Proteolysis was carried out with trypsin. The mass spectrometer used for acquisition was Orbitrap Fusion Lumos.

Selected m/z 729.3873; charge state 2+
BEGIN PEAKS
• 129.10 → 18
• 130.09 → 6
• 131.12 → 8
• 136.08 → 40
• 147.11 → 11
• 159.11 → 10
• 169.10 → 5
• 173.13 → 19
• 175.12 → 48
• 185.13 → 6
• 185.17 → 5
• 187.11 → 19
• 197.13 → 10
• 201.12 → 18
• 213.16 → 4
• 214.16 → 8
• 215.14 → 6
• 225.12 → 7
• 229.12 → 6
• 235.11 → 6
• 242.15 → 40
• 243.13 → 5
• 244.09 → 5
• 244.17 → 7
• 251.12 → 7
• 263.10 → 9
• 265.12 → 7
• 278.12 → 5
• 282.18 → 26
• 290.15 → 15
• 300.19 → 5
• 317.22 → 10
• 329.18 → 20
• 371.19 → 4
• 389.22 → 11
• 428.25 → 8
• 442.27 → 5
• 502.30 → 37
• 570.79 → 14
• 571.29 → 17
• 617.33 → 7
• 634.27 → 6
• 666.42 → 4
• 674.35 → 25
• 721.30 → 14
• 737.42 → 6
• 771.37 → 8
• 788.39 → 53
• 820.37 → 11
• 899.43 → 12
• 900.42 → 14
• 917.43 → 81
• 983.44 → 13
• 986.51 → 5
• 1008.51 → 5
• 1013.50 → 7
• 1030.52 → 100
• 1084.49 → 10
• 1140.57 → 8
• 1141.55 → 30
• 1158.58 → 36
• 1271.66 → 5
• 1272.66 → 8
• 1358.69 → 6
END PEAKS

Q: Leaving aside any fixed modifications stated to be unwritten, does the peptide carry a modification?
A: Yes; deamidation on N9.

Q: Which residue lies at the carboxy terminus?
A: Residue: arginine (R).

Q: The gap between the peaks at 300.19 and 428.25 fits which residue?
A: The gap amounts to 128.06; the matching residue is glutamine (Q) at residue mass 128.06.

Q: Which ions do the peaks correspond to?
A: 175.12 [y1 +R]; 290.15 [y2 +D]; 389.22 [y3 +V]; 502.30 [y4 +L]; 674.35 [y6 +GN(deam)]; 788.39 [y7 +N]; 917.43 [y8 +E]; 1030.52 [y9 +L]; 1158.58 [y10 +Q]; 1271.66 [y11 +I]; 1358.69 [y12 +S]; 187.11 [b2 +VS]; 300.19 [b3 +I]; 428.25 [b4 +Q]; 771.37 [y7-NH3]; 899.43 [y8-H2O]; 1013.50 [y9-NH3]; 1140.57 [y10-H2O]; 1141.55 [y10-NH3]; 570.79 [y10-H2O++]; 169.10 [b2-H2O]; 282.18 [b3-H2O]; 159.11 [a2]; 173.13 [internal SI-CO]; 185.17 [internal LV-CO]; 201.12 [internal SI]; 213.16 [internal LV]; 214.16 [internal IQ-CO]; 215.14 [internal LE-CO]; 225.12 [internal LE-H2O]; 229.12 [internal N(deam)L]; 242.15 [internal IQ]; 243.13 [internal LE]; 244.09 [internal EN]; 329.18 [internal SIQ]; 371.19 [internal QLE]; 442.27 [internal SIQL]; 571.29 [y10-H2O++ 13C]

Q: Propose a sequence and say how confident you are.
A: VSIQLENGN(deam)LVDR - near certain, 99%

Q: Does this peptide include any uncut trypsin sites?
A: None were missed.

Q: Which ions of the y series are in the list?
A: y1, y2, y3, y4, y6, y7, y8, y9, y10, y11 and y12.

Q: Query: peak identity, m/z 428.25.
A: The ion b4 gives the peak at m/z 428.25; it corresponds to the first 4 residues (VSIQ), charge 1+.